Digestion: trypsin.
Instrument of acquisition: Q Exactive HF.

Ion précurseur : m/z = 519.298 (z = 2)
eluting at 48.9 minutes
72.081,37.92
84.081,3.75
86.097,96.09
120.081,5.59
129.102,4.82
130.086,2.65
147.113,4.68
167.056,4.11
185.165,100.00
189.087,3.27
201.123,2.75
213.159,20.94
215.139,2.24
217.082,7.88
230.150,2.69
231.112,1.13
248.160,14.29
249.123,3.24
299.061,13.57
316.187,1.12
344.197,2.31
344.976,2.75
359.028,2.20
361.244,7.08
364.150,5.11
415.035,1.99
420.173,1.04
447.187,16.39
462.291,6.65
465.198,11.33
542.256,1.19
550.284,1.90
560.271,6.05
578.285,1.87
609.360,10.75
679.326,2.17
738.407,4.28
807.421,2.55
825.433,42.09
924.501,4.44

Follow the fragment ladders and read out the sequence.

Precursor neutral mass is 1036.581 Da (m/z 519.298, charge state 2+).

Reading from the C-terminal end, the y series starts at water plus a proton (19.018):
y1 147.113: +128.095 = K
y2 248.160: +101.047 = T
y3 361.244: +113.084 = L/I
y4 462.291: +101.047 = T
y5 609.360: +147.069 = F
y6 738.407: +129.047 = E
y7 825.433: +87.026 = S
y8 924.501: +99.068 = V
Gap from the last y ion to MH+: 113.09 = L/I

With a calculated mass of 1036.580 Da, LVSEFTITK is the matched peptide. The ladders do not distinguish L from I.

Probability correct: 0.99
Interpreted peaks:
mz,ion
147.11,y1
248.16,y2
361.24,y3
462.29,y4
609.36,y5
738.41,y6
825.43,y7
924.50,y8
213.16,b2
129.10,y1-H2O
130.09,y1-NH3
230.15,y2-H2O
807.42,y7-H2O
185.17,a2
189.09,internal SE-CO
215.14,internal TI
217.08,internal SE
231.11,internal FT-H2O
249.12,internal FT
316.19,internal TIT
364.15,internal SEF
465.20,internal SEFT
72.08,imm. V
84.08,imm. K-NH3
86.10,imm. L/I
120.08,imm. F